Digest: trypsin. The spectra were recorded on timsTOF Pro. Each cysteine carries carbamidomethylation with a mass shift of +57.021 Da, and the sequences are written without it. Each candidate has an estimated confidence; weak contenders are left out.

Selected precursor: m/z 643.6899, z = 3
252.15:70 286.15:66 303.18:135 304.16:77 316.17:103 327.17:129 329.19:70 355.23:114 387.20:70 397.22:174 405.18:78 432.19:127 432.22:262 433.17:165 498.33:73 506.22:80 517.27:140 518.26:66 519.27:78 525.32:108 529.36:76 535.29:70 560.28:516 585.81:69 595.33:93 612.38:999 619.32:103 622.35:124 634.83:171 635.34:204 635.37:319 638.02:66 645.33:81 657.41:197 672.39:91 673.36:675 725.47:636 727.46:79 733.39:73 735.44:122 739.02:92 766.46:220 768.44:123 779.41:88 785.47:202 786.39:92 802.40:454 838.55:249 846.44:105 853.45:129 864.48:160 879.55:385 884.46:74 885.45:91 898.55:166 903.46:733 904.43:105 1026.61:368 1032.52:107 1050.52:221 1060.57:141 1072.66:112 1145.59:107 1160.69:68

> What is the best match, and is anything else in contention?
GALIKPWLFTEIQEQR, probability 0.99

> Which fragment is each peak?
ion	m/z
y2-NH3	286.15
y2	303.18
b4	355.23
int. PWL	397.22
y3	432.22
int. IKPW	525.32
y4	560.28
y5	673.36
b7	766.46
y12-NH3(2+)	779.41
y6	802.40
b8	879.55
y7-H2O	885.45
y7	903.46
b9	1026.61
y8-H2O	1032.52
y8	1050.52
y9-H2O	1145.59

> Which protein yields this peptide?
tRNA-dihydrouridine(47) synthase [NAD(P)(+)] (EDS130_LOCUS12646, A0A814DKJ9, Adineta ricciae), residues 561 to 576; it is shared, with other genes numbering 1.

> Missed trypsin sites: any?
None were missed.

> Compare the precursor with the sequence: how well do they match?
The calculated value is m/z 643.6913, and the resulting error is -2.1 ppm.

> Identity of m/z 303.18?
The ion observed at m/z 303.18 is y2. It represents the last 2 residues (QR), charge 1+.